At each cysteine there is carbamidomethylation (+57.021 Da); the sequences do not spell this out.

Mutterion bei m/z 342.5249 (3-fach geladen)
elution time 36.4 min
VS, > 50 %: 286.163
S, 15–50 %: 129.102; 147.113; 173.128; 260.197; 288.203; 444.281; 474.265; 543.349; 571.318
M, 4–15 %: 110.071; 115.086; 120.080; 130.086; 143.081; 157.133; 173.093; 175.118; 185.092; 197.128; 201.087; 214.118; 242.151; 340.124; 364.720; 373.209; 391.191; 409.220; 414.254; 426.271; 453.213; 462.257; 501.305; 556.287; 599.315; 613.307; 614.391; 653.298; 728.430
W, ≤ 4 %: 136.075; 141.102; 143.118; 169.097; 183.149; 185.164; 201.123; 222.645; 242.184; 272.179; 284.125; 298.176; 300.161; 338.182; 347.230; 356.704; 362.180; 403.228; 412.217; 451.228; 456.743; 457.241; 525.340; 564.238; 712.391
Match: LAELHSDLK
P(correct): 0.90
Other possibilities: none
Theoretical neutral mass: 1024.5553 Da | Precursor error: -2.4 ppm | Explained intensity: 17% | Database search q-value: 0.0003
Ion assignments:
110.071 → immonium H
129.102 → y1-H2O+
130.086 → y1-NH3+
147.113 → y1+
157.133 → a2+
242.184 → y2-H2O+
260.197 → y2+
300.161 → y5++
356.704 → y6++
412.217 → y7-H2O++
456.743 → y8++
462.257 → y4+
599.315 → y5+

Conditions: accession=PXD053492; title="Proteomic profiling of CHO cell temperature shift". Source organism: Cricetulus griseus. Peptides were produced with trypsin as the protease. MS/MS on Orbitrap Eclipse, fragmentation by HCD.